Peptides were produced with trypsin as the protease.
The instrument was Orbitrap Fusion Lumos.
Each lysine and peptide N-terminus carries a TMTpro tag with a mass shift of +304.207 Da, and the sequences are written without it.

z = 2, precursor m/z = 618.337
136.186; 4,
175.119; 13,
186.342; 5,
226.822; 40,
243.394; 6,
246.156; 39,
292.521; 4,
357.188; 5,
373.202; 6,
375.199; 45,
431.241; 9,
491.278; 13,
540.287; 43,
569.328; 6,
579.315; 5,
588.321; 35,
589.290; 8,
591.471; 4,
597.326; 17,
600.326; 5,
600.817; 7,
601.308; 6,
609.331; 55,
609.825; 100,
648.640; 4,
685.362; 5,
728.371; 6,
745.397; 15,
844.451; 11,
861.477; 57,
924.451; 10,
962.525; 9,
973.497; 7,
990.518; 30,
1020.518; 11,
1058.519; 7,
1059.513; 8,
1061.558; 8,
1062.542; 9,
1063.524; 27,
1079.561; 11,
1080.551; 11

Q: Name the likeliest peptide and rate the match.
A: ADRVDEAR
Assignment confidence: 98%

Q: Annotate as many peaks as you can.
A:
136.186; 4 [unassigned],
175.119; 13 [y1],
186.342; 5 [unassigned],
226.822; 40 [unassigned],
243.394; 6 [unassigned],
246.156; 39 [y2],
292.521; 4 [unassigned],
357.188; 5 [y3-H2O],
373.202; 6 [y6²⁺],
375.199; 45 [y3],
431.241; 9 [b5²⁺],
491.278; 13 [b2],
540.287; 43 [unassigned],
569.328; 6 [unassigned],
579.315; 5 [unassigned],
588.321; 35 [unassigned],
589.290; 8 [y5],
591.471; 4 [unassigned],
597.326; 17 [unassigned],
600.326; 5 [unassigned],
600.817; 7 [unassigned],
601.308; 6 [unassigned],
609.331; 55 [parent-H2O²⁺],
609.825; 100 [parent-NH3²⁺],
648.640; 4 [unassigned],
685.362; 5 [unassigned],
728.371; 6 [y6-NH3],
745.397; 15 [y6],
844.451; 11 [b5-NH3],
861.477; 57 [b5],
924.451; 10 [unassigned],
962.525; 9 [a6],
973.497; 7 [b6-NH3],
990.518; 30 [b6],
1020.518; 11 [unassigned],
1058.519; 7 [unassigned],
1059.513; 8 [unassigned],
1061.558; 8 [b7],
1062.542; 9 [unassigned],
1063.524; 27 [unassigned],
1079.561; 11 [unassigned],
1080.551; 11 [unassigned]

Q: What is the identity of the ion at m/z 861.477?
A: m/z 861.477, ion b5, the first 5 residues (ADRVD), charge 1+.

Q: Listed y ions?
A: y1, y2, y3, y5 and y6.

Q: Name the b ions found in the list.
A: b2, b5, b6 and b7.